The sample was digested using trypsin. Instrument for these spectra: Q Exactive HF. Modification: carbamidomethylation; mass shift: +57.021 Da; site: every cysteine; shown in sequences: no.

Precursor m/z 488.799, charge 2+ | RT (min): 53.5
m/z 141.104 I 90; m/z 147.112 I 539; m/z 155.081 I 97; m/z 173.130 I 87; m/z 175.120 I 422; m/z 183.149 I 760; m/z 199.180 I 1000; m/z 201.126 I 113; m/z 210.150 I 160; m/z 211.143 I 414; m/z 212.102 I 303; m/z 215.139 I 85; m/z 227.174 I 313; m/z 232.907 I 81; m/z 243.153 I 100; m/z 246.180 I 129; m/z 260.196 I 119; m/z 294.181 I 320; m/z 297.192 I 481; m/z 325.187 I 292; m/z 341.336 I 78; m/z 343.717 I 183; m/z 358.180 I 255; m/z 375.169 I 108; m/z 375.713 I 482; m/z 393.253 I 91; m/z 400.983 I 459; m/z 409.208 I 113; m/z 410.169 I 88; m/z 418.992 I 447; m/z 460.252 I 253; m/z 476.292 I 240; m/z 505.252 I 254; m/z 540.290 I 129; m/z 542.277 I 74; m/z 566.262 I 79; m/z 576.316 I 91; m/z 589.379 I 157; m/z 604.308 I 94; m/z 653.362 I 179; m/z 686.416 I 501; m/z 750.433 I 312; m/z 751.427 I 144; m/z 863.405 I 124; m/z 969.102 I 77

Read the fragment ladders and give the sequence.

The precursor at m/z 488.799, charge 2+, has a neutral mass of 975.583 Da.

y ions: C-terminus first, starting mass water plus a proton (19.018):
y1 147.112: +128.094 = K
y2 246.180: +99.068 = V
y3 393.253: +147.073 = F
y4 540.290: +147.037 = M(+15.99)
y5 653.362: +113.072 = L/I
y6 750.433: +97.071 = P
Spacing between the final y ion and MH+: 226.16 = a gap consistent with L/I + L/I

These steps get as far as (226.16 Da)PLM[Oxidation]FVK, leaving the gaps open. Mass does not tell L from I, so L stands for either.

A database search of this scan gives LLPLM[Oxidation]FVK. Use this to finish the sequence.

226.16 Da is LL, whose residues add up to 226.168.
Its calculated mass is 975.583 Da, and the precursor gives 975.583.

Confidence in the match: 0.99
Peaks accounted for: [(147.112, "y1"), (246.180, "y2"), (393.253, "y3"), (540.290, "y4"), (653.362, "y5"), (750.433, "y6"), (375.713, "y6++"), (227.174, "b2"), (686.416, "y6-CH4SO"), (199.180, "a2"), (358.180, "int(PLM[Oxidation])")]